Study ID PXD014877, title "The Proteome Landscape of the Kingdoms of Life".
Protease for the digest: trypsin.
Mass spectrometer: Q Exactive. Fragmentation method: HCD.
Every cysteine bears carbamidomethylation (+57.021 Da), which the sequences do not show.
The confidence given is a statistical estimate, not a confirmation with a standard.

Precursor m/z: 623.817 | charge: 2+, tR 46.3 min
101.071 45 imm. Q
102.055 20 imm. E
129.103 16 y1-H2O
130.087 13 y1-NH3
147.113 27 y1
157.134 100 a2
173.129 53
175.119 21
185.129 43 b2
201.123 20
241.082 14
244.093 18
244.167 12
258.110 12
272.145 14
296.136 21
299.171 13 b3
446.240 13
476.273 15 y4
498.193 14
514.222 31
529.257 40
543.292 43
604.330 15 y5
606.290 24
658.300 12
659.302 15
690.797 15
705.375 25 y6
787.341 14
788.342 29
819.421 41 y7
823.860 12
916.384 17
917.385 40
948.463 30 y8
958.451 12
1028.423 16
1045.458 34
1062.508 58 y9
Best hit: ALNENTQDTIK
Match probability: 99%
PTMs: none
Chemical formula: C51H87N15O21
Share of listed intensity explained: 45%
Bonds covered: 7 of 10
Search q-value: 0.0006
Organism: Gallus gallus
Order not fixed by the main ion series: A1-L2, D8-I10
Further peaks fit a co-eluting peptide: SLQEEEPCPR, charge 2, m/z 622.78; its peaks: 175.119 is y1, 201.123 is b2, 529.257 is y4, 658.300 is y5, 787.341 is y6, 916.384 is y7